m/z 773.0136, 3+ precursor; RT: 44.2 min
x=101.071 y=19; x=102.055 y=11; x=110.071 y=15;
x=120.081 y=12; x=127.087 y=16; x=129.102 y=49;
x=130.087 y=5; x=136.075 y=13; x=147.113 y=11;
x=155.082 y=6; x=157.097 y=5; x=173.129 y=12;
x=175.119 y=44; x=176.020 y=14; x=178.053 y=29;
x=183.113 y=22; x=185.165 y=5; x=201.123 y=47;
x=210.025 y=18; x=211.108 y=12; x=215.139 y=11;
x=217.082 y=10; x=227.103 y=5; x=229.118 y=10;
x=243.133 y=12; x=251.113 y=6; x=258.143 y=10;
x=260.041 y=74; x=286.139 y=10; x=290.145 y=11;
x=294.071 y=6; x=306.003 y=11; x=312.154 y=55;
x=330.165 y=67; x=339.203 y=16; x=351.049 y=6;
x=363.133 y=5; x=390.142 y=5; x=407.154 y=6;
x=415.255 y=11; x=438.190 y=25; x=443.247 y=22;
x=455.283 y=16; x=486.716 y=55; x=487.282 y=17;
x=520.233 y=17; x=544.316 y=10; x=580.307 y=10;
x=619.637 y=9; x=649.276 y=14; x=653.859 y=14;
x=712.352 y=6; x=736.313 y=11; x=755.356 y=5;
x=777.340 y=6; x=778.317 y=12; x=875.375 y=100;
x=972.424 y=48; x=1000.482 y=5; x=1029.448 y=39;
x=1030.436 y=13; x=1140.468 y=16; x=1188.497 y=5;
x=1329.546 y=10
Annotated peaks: y1 = 175.119, y2 = 290.145, y4 = 520.233, y5 = 649.276, y6 = 778.317, y7 = 875.375, y7++ = 438.190, y8 = 972.424, y8++ = 486.716, y9 = 1029.448, y12 = 1329.546, b2 = 229.118, b3 = 286.139, y10-NH3 = 1140.468, y14-NH3++ = 777.340, b2-H2O = 211.108, a1 = 102.055, a2 = 201.123, a3 = 258.143, int(GP-CO) = 127.087, int(VG-CO) = 129.102, int(GP) = 155.082, int(VG) = 157.097, int(PE) = 227.103, int(TNM[Oxidation]) = 363.133, int(NM[Oxidation]Q) = 390.142, imm(Q) = 101.071
Plausible peptides:
1. EVGVTNM[Oxidation]QLGDQGPPEETEDR [firm, 99%]
Formula: C93H149N27O40S
Calculated monoisotopic mass: 2316.0176 Da
Error: +0.6 ppm
Cleavages seen: 11 of 20
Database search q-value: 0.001
Protein's organism: Sus scrofa
Observed mass: 2316.019 Da
Residues whose order the peaks leave open: E1-V2, V4-L9, G10-Q12, T18-E19

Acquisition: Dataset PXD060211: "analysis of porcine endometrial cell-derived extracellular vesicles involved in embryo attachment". Sample origin: Sus scrofa domesticus. Sample details: strain: primary endometrial cells; material: extracellular vesicles from cell culture medium; medium: DMEM without fetal bovine serum. Proteins were cut into peptides with trypsin. Which instrument? Q Exactive.